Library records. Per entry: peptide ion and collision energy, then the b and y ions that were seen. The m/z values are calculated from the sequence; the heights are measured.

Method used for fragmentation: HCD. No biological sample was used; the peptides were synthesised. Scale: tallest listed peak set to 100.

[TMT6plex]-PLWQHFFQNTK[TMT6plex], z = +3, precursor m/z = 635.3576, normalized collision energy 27
add_peak(360.216, 5) y4(2+)
add_peak(376.276, 15) y1
add_peak(433.750, 4) y5(2+)
add_peak(440.307, 6) b2
add_peak(446.256, 100) b5(2+)
add_peak(477.323, 20) y2
add_peak(507.285, 8) y6(2+)
add_peak(519.790, 91) b6(2+)
add_peak(575.814, 18) y7(2+)
add_peak(591.366, 48) y3
add_peak(593.324, 48) b7(2+)
add_peak(626.386, 8) b3
add_peak(639.843, 3) y8(2+)
add_peak(657.353, 40) b8(2+)
add_peak(714.375, 14) b9(2+)
add_peak(719.425, 37) y4
add_peak(732.883, 1) y9(2+)
add_peak(754.445, 33) b4
add_peak(764.899, 3) b10(2+)
add_peak(789.425, 1) y10(2+)
add_peak(866.493, 48) y5
add_peak(891.504, 15) b5
add_peak(1013.562, 12) y6
add_peak(1038.572, 2) b6
add_peak(1150.621, 1) y7

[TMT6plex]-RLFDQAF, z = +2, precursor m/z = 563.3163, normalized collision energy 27
add_peak(166.086, 10) y1
add_peak(237.123, 7) y2
add_peak(365.182, 5) y3
add_peak(381.229, 100) b4(2+)
add_peak(386.271, 2) b1
add_peak(445.258, 18) b5(2+)
add_peak(480.777, 33) b6(2+)
add_peak(646.424, 2) b3
add_peak(761.451, 10) b4
add_peak(889.509, 4) b5
add_peak(960.546, 2) b6

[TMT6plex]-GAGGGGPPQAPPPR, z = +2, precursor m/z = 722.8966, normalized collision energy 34
add_peak(175.119, 8) y1
add_peak(272.172, 6) y2
add_peak(287.192, 22) b1
add_peak(358.229, 29) b2
add_peak(369.224, 17) y3
add_peak(415.250, 12) b3
add_peak(430.243, 2) y8(2+)
add_peak(466.277, 100) y4
add_peak(472.272, 13) b4
add_peak(529.293, 15) b5
add_peak(537.314, 18) y5
add_peak(586.315, 50) b6
add_peak(665.373, 2) y6
add_peak(683.367, 10) b7
add_peak(762.426, 8) y7
add_peak(859.478, 19) y8
add_peak(908.479, 39) b9
add_peak(916.500, 6) y9
add_peak(973.521, 6) y10
add_peak(979.516, 93) b10
add_peak(1030.543, 9) y11
add_peak(1076.569, 5) b11
add_peak(1087.564, 23) y12
add_peak(1158.601, 13) y13

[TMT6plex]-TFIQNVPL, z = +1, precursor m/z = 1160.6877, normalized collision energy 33
add_peak(229.155, 4) y2
add_peak(331.218, 13) b1
add_peak(478.286, 32) b2
add_peak(591.370, 31) b3
add_peak(719.429, 39) b4
add_peak(833.472, 100) b5
add_peak(932.540, 44) b6

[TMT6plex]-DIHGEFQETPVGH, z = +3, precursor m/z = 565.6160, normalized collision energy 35
add_peak(156.077, 85) y1
add_peak(205.113, 2) y4(2+)
add_peak(213.098, 80) y2
add_peak(298.174, 54) b3(2+)
add_peak(312.167, 6) y3
add_peak(326.684, 50) b4(2+)
add_peak(345.197, 37) b1
add_peak(391.206, 100) b5(2+)
add_peak(409.219, 52) y4
add_peak(458.281, 48) b2
add_peak(464.740, 34) b6(2+)
add_peak(510.267, 15) y5
add_peak(528.769, 41) b7(2+)
add_peak(593.291, 28) b8(2+)
add_peak(595.340, 23) b3
add_peak(619.283, 1) y11(2+)
add_peak(639.310, 7) y6
add_peak(643.814, 14) b9(2+)
add_peak(652.362, 9) b4
add_peak(692.341, 3) b10(2+)
add_peak(767.368, 2) y7
add_peak(770.386, 1) b12(2+)
add_peak(781.404, 19) b5
add_peak(914.437, 4) y8
add_peak(928.473, 8) b6
add_peak(1056.531, 3) b7
add_peak(1100.501, 2) y10
add_peak(1185.574, 2) b8
add_peak(1286.621, 1) b9

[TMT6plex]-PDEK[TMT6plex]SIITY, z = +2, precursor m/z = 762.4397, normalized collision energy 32
add_peak(182.081, 4) y1
add_peak(283.129, 7) y2
add_peak(442.250, 36) b2
add_peak(464.779, 10) b4(2+)
add_peak(508.295, 32) b5(2+)
add_peak(509.297, 1) y4
add_peak(564.837, 84) b6(2+)
add_peak(571.292, 9) b3
add_peak(621.379, 100) b7(2+)
add_peak(671.903, 55) b8(2+)
add_peak(928.550, 3) b4
add_peak(953.587, 8) y6
add_peak(1015.582, 4) b5
add_peak(1082.630, 20) y7
add_peak(1128.667, 5) b6
add_peak(1197.656, 2) y8
add_peak(1241.751, 4) b7